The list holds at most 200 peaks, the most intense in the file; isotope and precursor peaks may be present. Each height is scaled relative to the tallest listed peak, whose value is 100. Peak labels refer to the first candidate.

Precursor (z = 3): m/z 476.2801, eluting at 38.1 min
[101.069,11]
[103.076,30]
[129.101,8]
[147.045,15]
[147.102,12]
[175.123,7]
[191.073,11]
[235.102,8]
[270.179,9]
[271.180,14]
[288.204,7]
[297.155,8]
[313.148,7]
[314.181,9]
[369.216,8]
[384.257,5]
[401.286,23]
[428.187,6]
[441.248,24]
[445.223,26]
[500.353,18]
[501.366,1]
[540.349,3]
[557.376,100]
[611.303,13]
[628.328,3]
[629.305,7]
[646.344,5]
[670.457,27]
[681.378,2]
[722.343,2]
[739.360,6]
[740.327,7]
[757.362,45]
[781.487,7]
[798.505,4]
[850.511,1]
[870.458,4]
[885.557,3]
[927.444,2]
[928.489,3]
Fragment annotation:
y5 557.376
b7 757.362
y6 670.457
b4 445.223
y3 401.286
y4 500.353
b6-H2O 611.303
imm(Q) 101.069
b3 314.181
internal-IGV 270.179
b3-NH3 297.155
y2 288.204
b6 629.305
b7-NH3 740.327
y7-NH3 781.487
internal-PSQ 313.148
b7-H2O 739.360
y3-NH3 384.257
b8 870.458
y8 885.557
y5-NH3 540.349
Peptide: KGQMPSQIGVLLR (high)
Modifications: none | Theoretical neutral mass: 1425.8126 Da | Share of listed intensity explained: 68% | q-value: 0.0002 | Neutral mass: 1425.818 Da | Residues whose order the peaks leave open: K1-Q3, L12-R13

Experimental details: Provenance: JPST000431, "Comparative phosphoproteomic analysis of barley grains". Experimental condition: organism: Hordeum vulgare; material: seed embryo; extract: phosphopeptide enrichment (HAMMOC). Digestion enzyme: trypsin. The instrument used was TripleTOF 5600.